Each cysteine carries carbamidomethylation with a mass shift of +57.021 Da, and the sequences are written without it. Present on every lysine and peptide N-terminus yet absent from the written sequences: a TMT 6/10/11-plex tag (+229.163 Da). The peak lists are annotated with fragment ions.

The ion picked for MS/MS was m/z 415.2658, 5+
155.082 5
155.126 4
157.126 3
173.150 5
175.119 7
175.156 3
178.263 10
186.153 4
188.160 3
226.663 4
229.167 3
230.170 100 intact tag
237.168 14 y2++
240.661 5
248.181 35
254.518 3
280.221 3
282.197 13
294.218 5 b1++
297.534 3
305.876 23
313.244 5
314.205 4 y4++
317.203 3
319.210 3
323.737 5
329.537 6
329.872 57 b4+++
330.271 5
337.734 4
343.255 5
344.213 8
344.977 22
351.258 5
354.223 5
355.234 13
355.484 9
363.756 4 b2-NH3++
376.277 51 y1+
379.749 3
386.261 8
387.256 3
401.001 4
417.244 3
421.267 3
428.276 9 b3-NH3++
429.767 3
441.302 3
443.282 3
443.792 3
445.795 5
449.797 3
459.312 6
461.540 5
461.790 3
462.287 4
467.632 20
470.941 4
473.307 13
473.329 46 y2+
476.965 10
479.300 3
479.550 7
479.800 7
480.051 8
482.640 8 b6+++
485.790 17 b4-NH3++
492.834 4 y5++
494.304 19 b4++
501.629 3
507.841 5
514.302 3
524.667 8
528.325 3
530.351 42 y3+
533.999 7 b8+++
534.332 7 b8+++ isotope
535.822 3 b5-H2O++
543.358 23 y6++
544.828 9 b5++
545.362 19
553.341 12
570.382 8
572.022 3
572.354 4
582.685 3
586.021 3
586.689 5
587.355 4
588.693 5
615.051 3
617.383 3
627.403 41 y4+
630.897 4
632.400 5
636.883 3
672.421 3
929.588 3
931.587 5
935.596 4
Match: KREDTKPGPK, confident, 99%
Modified residues: only the fixed ones
Calculated monoisotopic mass: 2071.2925 Da
Mass error: +0.1 ppm
Share of listed intensity explained: 49%
Residues the ladder does not order: R2-D4

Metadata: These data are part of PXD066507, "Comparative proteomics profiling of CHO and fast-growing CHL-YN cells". The sample material stems from Cricetulus griseus. Conditions of this sample: tmt channels: CHO-K1-IgG cells, CHL-YN-IgG cells, lung tissue (triplicates); fraction: 24. Proteins were subjected to digestion with trypsin. The spectra come from Orbitrap Fusion Lumos, and fragmentation was by HCD.